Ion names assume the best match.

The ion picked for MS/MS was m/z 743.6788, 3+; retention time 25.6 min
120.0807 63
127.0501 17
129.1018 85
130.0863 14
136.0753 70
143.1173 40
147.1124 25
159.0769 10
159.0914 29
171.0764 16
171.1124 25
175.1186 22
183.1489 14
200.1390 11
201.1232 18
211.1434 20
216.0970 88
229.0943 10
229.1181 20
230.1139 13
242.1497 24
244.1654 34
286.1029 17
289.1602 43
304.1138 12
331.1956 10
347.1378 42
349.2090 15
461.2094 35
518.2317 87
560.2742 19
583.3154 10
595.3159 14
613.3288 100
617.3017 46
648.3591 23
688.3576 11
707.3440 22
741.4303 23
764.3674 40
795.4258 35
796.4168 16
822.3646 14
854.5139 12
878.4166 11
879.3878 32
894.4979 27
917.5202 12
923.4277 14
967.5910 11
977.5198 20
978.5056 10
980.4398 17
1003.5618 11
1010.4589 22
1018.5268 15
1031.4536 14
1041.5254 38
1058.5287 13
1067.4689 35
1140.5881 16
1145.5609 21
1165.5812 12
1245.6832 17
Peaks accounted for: y1 at 175.1186, y2 at 289.1602, y3 at 461.2094, y4 at 518.2317, y5 at 617.3017, y6 at 764.3674, y7 at 879.3878, y8 at 980.4398, y9 at 1067.4689, b2 at 171.1124, a2 at 143.1173, internal STD-H2O at 286.1029, internal STD at 304.1138, Imm-F at 120.0807, Imm-Y at 136.0753
Possible sequences:
- GILGYTEDDVVSTDFVGD[+57.0215]NR [90%]
PTMs: carbamidomethylation on D18
Formula: C95H145N25O37
Observed mass: 2228.015 Da
Order not fixed by the main ion series: G1-I2, L3-V11

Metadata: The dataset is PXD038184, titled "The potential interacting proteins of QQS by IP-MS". Organism of origin: Arabidopsis thaliana. Sample details: material: anthers; time: flower stage 12-15; extract: immunoprecipitate. Protein cleavage by trypsin. The instrument in this experiment was LTQ; ions were fragmented by HCD.